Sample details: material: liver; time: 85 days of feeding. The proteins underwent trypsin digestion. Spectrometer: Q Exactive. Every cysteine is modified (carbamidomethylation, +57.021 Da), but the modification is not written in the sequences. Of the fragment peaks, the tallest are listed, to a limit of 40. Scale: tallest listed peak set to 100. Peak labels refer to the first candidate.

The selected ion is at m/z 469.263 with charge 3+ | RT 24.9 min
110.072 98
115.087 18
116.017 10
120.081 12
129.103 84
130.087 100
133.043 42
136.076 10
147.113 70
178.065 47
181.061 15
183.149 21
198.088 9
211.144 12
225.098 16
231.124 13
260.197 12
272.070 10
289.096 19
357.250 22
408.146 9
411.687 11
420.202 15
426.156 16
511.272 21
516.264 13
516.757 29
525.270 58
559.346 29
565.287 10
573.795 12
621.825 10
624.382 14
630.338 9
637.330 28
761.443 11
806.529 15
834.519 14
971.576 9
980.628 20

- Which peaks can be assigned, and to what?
  147.11 = y1+; 260.20 = y2+; 357.25 = y3+; 980.63 = y9+; 559.35 = y10++; 289.10 = b2+; 426.16 = b3+; 420.20 = b7++; 525.27 = b9++; 573.80 = b10++; 630.34 = b11++; 129.10 = y1-H2O+; 130.09 = y1-NH3+; 272.07 = b2-NH3+; 408.15 = b3-H2O+; 411.69 = b7-NH3++; 516.26 = b9-H2O++; 516.76 = b9-NH3++; 565.29 = b10-NH3++; 621.83 = b11-NH3++; 133.04 = a1+; 183.15 = internal PL-CO; 211.14 = internal PL; 225.10 = internal HS; 110.07 = immonium H

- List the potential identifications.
  CQHSLGRPLPLK (firm, 99%)

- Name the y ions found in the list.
  y1, y2, y3, y9 and y10.

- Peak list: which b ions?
  b2, b3, b7, b9, b10 and b11.